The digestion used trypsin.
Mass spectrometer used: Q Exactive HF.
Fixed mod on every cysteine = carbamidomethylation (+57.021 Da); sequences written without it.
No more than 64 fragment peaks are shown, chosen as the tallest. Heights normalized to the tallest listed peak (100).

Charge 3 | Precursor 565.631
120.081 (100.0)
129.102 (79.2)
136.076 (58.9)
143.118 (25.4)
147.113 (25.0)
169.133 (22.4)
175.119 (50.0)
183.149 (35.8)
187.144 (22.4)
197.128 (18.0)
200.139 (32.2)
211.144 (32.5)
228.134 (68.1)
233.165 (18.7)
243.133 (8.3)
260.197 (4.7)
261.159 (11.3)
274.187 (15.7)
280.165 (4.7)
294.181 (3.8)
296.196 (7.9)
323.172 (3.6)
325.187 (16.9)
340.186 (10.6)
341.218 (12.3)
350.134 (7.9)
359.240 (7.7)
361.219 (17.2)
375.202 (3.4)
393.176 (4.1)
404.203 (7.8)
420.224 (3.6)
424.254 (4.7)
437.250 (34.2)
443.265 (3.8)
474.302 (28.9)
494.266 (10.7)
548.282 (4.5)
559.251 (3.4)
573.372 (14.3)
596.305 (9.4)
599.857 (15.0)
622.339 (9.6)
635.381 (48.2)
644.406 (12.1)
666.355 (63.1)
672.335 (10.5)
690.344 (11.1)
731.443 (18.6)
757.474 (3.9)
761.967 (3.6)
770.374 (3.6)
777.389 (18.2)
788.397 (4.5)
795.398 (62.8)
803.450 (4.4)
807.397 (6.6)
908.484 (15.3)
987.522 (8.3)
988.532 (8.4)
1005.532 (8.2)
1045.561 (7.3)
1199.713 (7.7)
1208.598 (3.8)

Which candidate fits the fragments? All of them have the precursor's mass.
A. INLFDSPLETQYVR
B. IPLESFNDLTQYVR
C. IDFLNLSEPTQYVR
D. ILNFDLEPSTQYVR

A = INLFDSPLETQYVR. The counts of b and y ions that match are 10 for A, 5 for B, 4 for C and 5 for D.

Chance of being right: 0.99
Peak identities: y1 (175.119), y2 (274.187), y3 (437.250), y5 (666.355), y6 (795.398), y7 (908.484), y8 (1005.532), b2 (228.134), b3 (341.218), b6 (690.344), y3-NH3 (420.224), y4-NH3 (548.282), y6-H2O (777.389), y8-H2O (987.522), y8-H2O++ (494.266), b6-H2O (672.335), b7-NH3 (770.374), a2 (200.139), internal-PL-CO (183.149), internal-PL (211.144), internal-LF-CO (233.165), internal-LE (243.133), internal-LF (261.159), internal-PLE (340.186), internal-FDS (350.134), internal-NLF (375.202), internal-TQY (393.176), imm F (120.081), imm Y (136.076), y8-H2O iso1 (988.532)